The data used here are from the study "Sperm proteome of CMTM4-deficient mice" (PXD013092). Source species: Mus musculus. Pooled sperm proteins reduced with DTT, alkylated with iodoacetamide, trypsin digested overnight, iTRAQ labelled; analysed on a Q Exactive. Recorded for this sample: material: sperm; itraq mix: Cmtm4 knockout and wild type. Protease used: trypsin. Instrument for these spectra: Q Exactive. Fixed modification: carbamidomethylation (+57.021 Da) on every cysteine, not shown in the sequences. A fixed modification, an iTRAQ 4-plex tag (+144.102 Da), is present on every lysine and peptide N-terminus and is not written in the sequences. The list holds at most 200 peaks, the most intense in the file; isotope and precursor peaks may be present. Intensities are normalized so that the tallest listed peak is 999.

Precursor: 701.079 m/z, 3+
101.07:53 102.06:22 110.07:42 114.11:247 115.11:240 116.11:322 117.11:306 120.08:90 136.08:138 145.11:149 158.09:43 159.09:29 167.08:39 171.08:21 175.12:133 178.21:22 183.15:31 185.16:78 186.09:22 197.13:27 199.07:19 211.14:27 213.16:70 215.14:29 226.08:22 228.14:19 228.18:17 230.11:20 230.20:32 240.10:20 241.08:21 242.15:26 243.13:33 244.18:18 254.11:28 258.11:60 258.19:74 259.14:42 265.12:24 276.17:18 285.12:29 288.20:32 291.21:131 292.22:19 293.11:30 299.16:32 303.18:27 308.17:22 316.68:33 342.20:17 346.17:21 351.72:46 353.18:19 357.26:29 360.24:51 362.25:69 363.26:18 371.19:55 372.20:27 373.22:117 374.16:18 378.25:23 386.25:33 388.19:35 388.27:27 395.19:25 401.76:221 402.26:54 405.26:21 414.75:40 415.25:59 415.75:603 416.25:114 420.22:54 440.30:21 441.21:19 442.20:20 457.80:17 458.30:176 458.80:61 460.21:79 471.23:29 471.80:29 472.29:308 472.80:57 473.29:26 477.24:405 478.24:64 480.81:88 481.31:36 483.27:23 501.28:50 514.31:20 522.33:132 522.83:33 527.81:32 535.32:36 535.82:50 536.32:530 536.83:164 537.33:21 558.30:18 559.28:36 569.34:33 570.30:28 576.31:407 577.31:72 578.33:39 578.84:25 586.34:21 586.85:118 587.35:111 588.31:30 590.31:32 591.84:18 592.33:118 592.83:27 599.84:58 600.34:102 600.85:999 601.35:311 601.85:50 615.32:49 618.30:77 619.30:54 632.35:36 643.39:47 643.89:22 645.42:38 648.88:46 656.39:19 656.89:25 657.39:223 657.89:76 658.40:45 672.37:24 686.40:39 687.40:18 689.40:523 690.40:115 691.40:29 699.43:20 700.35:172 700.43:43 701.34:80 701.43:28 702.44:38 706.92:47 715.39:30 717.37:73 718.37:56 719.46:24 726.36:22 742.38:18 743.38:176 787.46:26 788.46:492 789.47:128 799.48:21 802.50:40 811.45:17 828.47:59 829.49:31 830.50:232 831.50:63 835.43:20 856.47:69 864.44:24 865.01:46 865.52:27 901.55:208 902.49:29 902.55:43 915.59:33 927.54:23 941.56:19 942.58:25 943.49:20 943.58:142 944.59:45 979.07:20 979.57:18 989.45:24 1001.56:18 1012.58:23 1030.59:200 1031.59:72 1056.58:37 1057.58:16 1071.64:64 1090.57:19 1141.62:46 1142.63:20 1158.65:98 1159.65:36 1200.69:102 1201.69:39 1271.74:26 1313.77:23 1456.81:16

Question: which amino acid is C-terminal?
Arginine [R].

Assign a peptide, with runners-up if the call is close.
LDKGQIQEIVLVGGSTR
Probability correct: 99%

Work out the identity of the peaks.
101.07 -> Q immonium; 102.06 -> E immonium; 114.11 -> tag reporter; 115.11 -> tag reporter; 116.11 -> tag reporter; 117.11 -> tag reporter; 145.11 -> cleaved tag; 158.09 -> y1-NH3; 175.12 -> y1; 185.16 -> int. IV-CO; 186.09 -> int. GQ; 213.16 -> int. IV; 215.14 -> int. EI-CO; 230.11 -> int. QE-CO; 230.20 -> a1; 240.10 -> int. QE-H2O; 242.15 -> int. QI; 243.13 -> int. EI; 258.11 -> int. QE; 258.19 -> b1; 259.14 -> y2-NH3; 276.17 -> y2; 342.20 -> int. EIV; 346.17 -> y3-NH3; 351.72 -> b4(2+); 353.18 -> int. IQE-H2O; 371.19 -> int. IQE; 372.20 -> int. IQE iso1; 373.22 -> b2; 415.75 -> b5(2+); 416.25 -> b5(2+) iso1; 420.22 -> y4; 460.21 -> y5-NH3; 472.29 -> b6(2+); 472.80 -> b6(2+) iso1; 477.24 -> y5; 478.24 -> y5 iso1; 527.81 -> b7-NH3(2+); 536.32 -> b7(2+); 536.83 -> b7(2+) iso1; 537.33 -> b7(2+) iso2; 558.30 -> y6-H2O; 559.28 -> y6-NH3; 576.31 -> y6; 577.31 -> y6 iso1; 591.84 -> b8-H2O(2+); 592.33 -> b8-NH3(2+); 592.83 -> b8-NH3(2+) iso1; 600.85 -> b8(2+); 601.35 -> b8(2+) iso1; 601.85 -> b8(2+) iso2; 645.42 -> b3; 648.88 -> b9-NH3(2+); 657.39 -> b9(2+); 657.89 -> b9(2+) iso1; 672.37 -> y7-NH3; 689.40 -> y7; 690.40 -> y7 iso1; 691.40 -> y7 iso2; 706.92 -> b10(2+); 788.46 -> y8; 789.47 -> y8 iso1; 802.50 -> a5; 830.50 -> b5; 831.50 -> b5 iso1; 865.01 -> y15(2+); 901.55 -> y9; 902.55 -> y9 iso1; 915.59 -> a6; 943.58 -> b6; 944.59 -> b6 iso1; 1012.58 -> y10-H2O; 1030.59 -> y10; 1031.59 -> y10 iso1; 1071.64 -> b7; 1141.62 -> y11-NH3; 1142.63 -> y11-NH3 iso1; 1158.65 -> y11; 1159.65 -> y11 iso1; 1200.69 -> b8; 1201.69 -> b8 iso1; 1271.74 -> y12; 1313.77 -> b9; 1456.81 -> y14

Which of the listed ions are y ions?
y1, y2, y4, y5, y6, y7, y8, y9, y10, y11, y12, y14 and y15.

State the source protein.
Heat shock-related 70 kDa protein 2 (Hspa2, P17156), residues 329 to 345; it is shared, with other genes numbering 1.